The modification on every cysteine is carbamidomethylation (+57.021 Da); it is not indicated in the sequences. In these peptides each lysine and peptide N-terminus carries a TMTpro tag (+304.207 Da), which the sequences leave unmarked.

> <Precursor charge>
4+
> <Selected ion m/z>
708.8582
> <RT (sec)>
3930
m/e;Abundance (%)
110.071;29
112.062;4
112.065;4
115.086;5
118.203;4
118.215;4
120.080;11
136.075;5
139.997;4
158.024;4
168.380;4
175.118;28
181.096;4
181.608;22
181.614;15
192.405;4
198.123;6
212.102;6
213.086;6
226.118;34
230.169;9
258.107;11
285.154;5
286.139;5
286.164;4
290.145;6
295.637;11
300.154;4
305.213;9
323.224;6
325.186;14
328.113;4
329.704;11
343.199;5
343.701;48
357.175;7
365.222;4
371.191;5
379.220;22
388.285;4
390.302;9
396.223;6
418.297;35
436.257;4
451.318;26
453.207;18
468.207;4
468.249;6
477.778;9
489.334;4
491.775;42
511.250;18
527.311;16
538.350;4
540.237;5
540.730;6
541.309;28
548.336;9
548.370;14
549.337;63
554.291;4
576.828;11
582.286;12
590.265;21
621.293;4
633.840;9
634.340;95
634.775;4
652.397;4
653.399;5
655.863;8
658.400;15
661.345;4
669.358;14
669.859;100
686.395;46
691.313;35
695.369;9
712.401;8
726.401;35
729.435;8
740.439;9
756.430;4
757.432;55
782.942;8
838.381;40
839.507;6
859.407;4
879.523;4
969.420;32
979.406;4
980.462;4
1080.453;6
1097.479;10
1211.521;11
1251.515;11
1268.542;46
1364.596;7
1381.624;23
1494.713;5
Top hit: LMHAPQVADAILGNQMFTHYDR (99%)
Chemical formula: C119[13C]7H195N33[15N]2O35S2 | Monoisotopic mass: 2831.4172 Da | Protein match: Clathrin heavy chain 1 (CLTC, Q00610) | Measured neutral mass: 2831.404 Da | Order taken from the database: P5-Q6
Marked peaks: 110.07 = imm. H, 120.08 = imm. F, 136.08 = imm. Y, 175.12 = y1, 198.12 = PQ-CO internal, 226.12 = PQ internal, 258.11 = ADA internal, 285.15 = LGN internal, 286.14 = VAD internal, 290.15 = y2, 295.64 = y4(2+), 300.15 = DAI internal, 305.21 = whole tag, 325.19 = PQV internal, 343.70 = b3(2+), 357.18 = VADA internal, 371.19 = ADAI internal, 379.22 = b4(2+), 390.30 = a1, 396.22 = APQV internal, 418.30 = b1, 453.21 = y3, 491.78 = b6(2+), 511.25 = PQVAD internal, 540.24 = y8-H2O(2+), 540.73 = y8-NH3(2+), 541.31 = b7(2+), 549.34 = b2, 576.83 = b8(2+), 582.29 = PQVADA internal, 590.27 = y4, 634.34 = b9(2+), 634.78 = y10(2+), 658.40 = a3, 661.35 = b10-NH3(2+), 669.86 = b10(2+), 686.40 = b3, 691.31 = y5, 726.40 = b11(2+), 729.44 = a4, 757.43 = b4, 782.94 = b12(2+), 838.38 = y6, 969.42 = y7, 1080.45 = y8-NH3, 1097.48 = y8, 1211.52 = y9, 1251.52 = y10-NH3, 1268.54 = y10, 1364.60 = y11-NH3, 1381.62 = y11, 1494.71 = y12

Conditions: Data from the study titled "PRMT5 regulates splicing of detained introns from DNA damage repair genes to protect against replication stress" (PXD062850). Sample source (organism): Homo sapiens. The proteins underwent trypsin digestion. Note that the data were acquired on Orbitrap Eclipse with HCD fragmentation.